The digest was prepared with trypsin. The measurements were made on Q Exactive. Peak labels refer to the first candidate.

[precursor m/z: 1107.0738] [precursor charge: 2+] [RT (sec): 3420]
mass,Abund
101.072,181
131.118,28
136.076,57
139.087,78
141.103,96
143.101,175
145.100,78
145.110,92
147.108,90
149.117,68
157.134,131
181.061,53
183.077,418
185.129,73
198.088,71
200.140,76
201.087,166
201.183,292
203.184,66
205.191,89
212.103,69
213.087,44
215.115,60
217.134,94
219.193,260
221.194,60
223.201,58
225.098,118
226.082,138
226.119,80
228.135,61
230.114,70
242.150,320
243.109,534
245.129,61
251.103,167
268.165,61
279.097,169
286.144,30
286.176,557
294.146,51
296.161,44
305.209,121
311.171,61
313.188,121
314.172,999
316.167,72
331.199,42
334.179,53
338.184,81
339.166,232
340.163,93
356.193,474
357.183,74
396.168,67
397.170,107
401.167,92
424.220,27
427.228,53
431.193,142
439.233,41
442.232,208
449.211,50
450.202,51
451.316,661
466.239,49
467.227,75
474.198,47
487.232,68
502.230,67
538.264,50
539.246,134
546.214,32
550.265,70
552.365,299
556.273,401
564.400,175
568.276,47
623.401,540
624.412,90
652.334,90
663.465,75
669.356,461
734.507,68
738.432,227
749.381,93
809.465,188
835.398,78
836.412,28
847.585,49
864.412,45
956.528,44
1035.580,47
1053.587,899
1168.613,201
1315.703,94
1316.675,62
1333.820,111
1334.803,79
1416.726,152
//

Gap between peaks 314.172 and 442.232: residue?
The residue mass of glutamine (Q) is 128.059, which matches the gap of 128.060.

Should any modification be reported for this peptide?
Yes. The peptide carries the following: acetylation on the N-terminus and an iTRAQ 8-plex tag on K17.

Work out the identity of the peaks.
451.316 is y1+, 552.365 is y2+, 623.401 is y3+, 738.432 is y4+, 809.465 is y5+, 956.528 is y6+, 1053.587 is y7+, 1168.613 is y8+, 1416.726 is y10+, 201.087 is b2+, 314.172 is b3+, 442.232 is b4+, 556.273 is b5+, 669.356 is b6+, 1035.580 is y7-H2O+, 183.077 is b2-H2O+, 296.161 is b3-H2O+, 424.220 is b4-H2O+, 538.264 is b5-H2O+, 539.246 is b5-NH3+, 652.334 is b6-NH3+, 286.176 is a3+, 157.134 is AI-CO internal, 185.129 is AI internal, 200.140 is NL-CO internal, 212.103 is QT-H2O internal, 213.087 is DP internal, 215.115 is QN-CO internal, 217.134 is PF-CO internal, 228.135 is NL internal, 230.114 is QT internal, 242.150 is IQ internal, 243.109 is QN internal, 245.129 is PF internal, 313.188 is AIQ internal, 316.167 is PFA internal, 356.193 is IQN internal, 427.228 is AIQN internal, 431.193 is DPFA internal, 502.230 is PFADA internal, 101.072 is imm. Q

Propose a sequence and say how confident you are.
(ac)-SAIQNLQTFDPFADATK(itraq8) (confident)

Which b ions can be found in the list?
b2, b3, b4, b5 and b6.